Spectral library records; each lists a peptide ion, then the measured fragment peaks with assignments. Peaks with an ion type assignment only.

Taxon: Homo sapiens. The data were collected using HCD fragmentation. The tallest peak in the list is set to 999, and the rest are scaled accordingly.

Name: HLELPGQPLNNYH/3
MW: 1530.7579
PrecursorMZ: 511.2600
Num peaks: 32
110.072 289 imm. H
136.076 33 imm. Y
155.081 86 internal PG
156.077 257 y1+
183.149 201 internal LP-CO
211.144 69 internal LP
223.155 109 a2+
229.093 59 internal NN
251.150 417 b2+
283.140 237 internal PGQ
295.669 45 b5++
301.130 33 y2-H2O+
319.140 84 y2+
325.186 68 internal PLN
342.176 29 internal LNN
362.182 385 b3-H2O+
379.185 140 y6++
380.192 293 b3+
392.155 56 internal NNY
433.184 51 y3+
439.230 67 internal PLNN
465.282 122 a4+
475.267 79 b4-H2O+
493.277 999 b4+
530.200 53 y4-NH3+
547.226 168 y4+
602.292 73 internal PLNNY
647.351 120 b6+
660.309 85 y5+
740.340 58 y6-NH3+
757.363 193 y6+
775.411 67 b7+
Estimated confidence: 0.99

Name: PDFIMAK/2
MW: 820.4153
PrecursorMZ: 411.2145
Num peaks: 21
120.081 254 imm. F
129.102 622 y1-H2O+
130.086 393 y1-NH3+
147.113 474 y1+
185.092 588 a2+
200.140 131 y2-H2O+
213.087 819 b2+
218.150 386 y2+
235.108 65 internal DF-CO
261.160 171 internal FI
263.103 144 internal DF
349.190 468 y3+
360.157 451 b3+
376.188 207 internal DFI
392.199 72 internal FIM
445.245 151 y4-NH3+
462.273 220 y4+
473.241 149 b4+
604.283 52 b5+
609.343 615 y5+
724.370 999 y6+
Estimated confidence: 0.99

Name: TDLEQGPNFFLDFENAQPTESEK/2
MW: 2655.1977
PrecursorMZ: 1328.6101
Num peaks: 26
212.103 94 internal PN
217.082 107 b2+
243.134 54 internal LE
269.124 39 internal GPN
330.165 87 b3+
359.174 46 internal PNF
363.188 147 y3+
371.192 46 internal LEQ
415.182 44 internal PTES
459.209 34 b4+
474.218 44 y4-H2O+
492.230 36 y4+
544.226 51 internal PTESE
593.279 44 y5+
644.289 46 b6+
672.322 106 y6-H2O+
690.331 999 y6+
800.381 60 y7-H2O+
801.362 125 y7-NH3+
889.431 96 y8+
986.437 32 y9-NH3+
1003.468 104 y9+
1132.514 95 y10+
1279.578 102 y11+
1394.610 85 y12+
1507.682 47 y13+
Estimated confidence: 0.99

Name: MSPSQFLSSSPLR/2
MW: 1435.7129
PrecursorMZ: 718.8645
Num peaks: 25
120.082 222 imm. F
157.097 161 internal SP-CO
158.093 164 y1-NH3+
167.082 60 internal SP-H2O
175.119 250 y1+
185.092 264 internal SP
191.085 249 a2+
216.098 67 internal SQ
219.080 170 b2+
295.141 346 internal PSQ-H2O
313.150 296 internal PSQ
385.256 266 y3+
460.222 239 internal PSQF
472.287 222 y4+
508.780 94 y9-H2O++
559.324 376 y5+
601.315 71 y11-NH3++
609.830 843 y11++
646.353 999 y6+
653.345 80 y12++
759.436 769 y7+
906.510 742 y8+
1034.565 225 y9+
1121.595 263 y10+
1218.644 245 y11+
Estimated confidence: 0.99